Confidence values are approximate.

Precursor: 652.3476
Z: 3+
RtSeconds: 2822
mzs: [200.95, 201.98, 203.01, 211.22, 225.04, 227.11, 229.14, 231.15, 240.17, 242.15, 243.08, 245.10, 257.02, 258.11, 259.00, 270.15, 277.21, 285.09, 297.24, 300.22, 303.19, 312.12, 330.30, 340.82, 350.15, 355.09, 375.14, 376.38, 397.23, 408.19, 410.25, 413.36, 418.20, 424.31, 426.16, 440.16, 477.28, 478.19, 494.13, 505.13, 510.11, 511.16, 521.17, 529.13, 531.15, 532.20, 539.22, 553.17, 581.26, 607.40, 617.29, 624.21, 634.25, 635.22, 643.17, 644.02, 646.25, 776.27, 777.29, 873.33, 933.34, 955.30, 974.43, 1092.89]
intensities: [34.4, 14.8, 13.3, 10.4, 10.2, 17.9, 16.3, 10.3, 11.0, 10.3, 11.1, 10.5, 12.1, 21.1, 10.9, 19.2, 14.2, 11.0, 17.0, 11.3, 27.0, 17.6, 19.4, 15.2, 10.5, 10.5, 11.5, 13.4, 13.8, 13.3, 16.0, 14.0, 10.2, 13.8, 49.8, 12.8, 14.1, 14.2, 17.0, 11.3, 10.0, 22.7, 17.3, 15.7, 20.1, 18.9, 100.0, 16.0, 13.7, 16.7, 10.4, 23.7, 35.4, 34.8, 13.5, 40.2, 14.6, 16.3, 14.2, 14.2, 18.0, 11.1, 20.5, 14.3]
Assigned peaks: 408.19: y3 +FNK, 539.22: y4 +M, 200.95: b2 +TV, 258.11: b3 +G, 494.13: b5 +HV, 607.40: b6 +L, 440.16: b9^2+ +SNA, 243.08: y2-18, 240.17: b3-18, 521.17: y4-18 or y13^3+
Possible peptides:
1. TVGHVLSNAKVYFMFNK (highly likely, 95%)
Molecular formula: C91H139N23O23S
Monoisotopic mass: 1954.0135 Da
Intensity explained: 22%
Cleavages seen: 7 of 16
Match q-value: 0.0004
Protein: L-Cystine ABC transporter periplasmic cystine-binding protein TcyK (B4122_3615, A0AAP1E794)
Position in protein: 215-231
Species: Bacillus subtilis
Order taken from the database: T1-V2, H4-V5, S7-A9, K10-F13, F15-K17

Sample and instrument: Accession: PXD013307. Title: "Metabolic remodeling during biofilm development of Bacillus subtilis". Organism of origin: Bacillus subtilis subsp. subtilis NCIB 3610 = ATCC 6051 = DSM 10. Sample conditions: strain: NCIB 3610; material: pellicle biofilm cells; time: 28 h. The digesting enzyme was trypsin. The spectra were recorded with HCD fragmentation. The fragment scans are low resolution (about ±0.5 m/z).